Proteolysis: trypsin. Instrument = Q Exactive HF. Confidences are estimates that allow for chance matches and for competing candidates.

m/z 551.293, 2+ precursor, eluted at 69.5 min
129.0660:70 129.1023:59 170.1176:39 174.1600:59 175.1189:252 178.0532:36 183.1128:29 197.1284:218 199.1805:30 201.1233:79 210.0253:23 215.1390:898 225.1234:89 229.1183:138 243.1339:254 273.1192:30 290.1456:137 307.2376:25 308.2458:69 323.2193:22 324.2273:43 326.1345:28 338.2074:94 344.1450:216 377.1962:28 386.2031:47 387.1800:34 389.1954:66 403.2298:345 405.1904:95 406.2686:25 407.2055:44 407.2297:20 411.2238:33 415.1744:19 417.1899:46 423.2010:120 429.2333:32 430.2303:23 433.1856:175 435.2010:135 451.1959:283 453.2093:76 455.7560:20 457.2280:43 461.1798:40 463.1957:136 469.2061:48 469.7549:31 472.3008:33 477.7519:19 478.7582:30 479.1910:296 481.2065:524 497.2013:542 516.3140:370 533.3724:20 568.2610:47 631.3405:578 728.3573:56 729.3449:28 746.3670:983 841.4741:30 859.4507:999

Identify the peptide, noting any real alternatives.
EILDDILDR
Confidence in the match: 99%

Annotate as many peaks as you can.
175.1189 y1, 290.1456 y2, 403.2298 y3, 516.3140 y4, 631.3405 y5, 746.3670 y6, 859.4507 y7, 430.2303 y7++, 243.1339 b2, 273.1192 y2-NH3, 386.2031 y3-NH3, 728.3573 y6-H2O, 729.3449 y6-NH3, 225.1234 b2-H2O, 338.2074 b3-H2O, 568.2610 b5-H2O, 215.1390 a2, 201.1233 LD-CO internal, 229.1183 LD internal, 344.1450 LDD internal, 457.2280 ILDD internal

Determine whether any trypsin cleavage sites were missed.
No.